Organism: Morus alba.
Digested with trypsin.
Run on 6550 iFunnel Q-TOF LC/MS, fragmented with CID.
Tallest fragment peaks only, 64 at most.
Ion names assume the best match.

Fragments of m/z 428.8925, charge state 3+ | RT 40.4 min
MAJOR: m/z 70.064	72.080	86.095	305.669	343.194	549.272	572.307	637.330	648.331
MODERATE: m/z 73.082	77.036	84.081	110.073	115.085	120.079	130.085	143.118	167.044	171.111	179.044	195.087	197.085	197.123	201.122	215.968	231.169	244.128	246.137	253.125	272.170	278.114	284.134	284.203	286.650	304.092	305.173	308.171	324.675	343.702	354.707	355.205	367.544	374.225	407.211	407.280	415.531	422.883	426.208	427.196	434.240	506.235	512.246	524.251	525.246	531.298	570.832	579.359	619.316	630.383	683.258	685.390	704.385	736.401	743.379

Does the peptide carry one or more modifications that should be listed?
Modifications to report: none.

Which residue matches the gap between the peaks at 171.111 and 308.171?
Here the gap is 137.060, a match for histidine (H) with its residue mass of 137.059.

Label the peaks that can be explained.
* 72.080 = imm. V
* 84.081 = imm. K-NH3
* 86.095 = imm. L/I
* 110.073 = imm. H
* 130.085 = y1-NH3
* 143.118 = a2
* 171.111 = b2
* 195.087 = int(GH)
* 308.171 = b3
* 324.675 = y6++
* 422.883 = precursor-H2O+++
* 434.240 = y4
* 506.235 = b5-H2O
* 524.251 = b5
* 549.272 = y5
* 619.316 = b6-H2O
* 637.330 = b6
* 648.331 = y6
* 736.401 = b7

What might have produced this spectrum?
LGHDTIVDGMVK [0.99]

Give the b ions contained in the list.
b2, b3, b5, b6 and b7.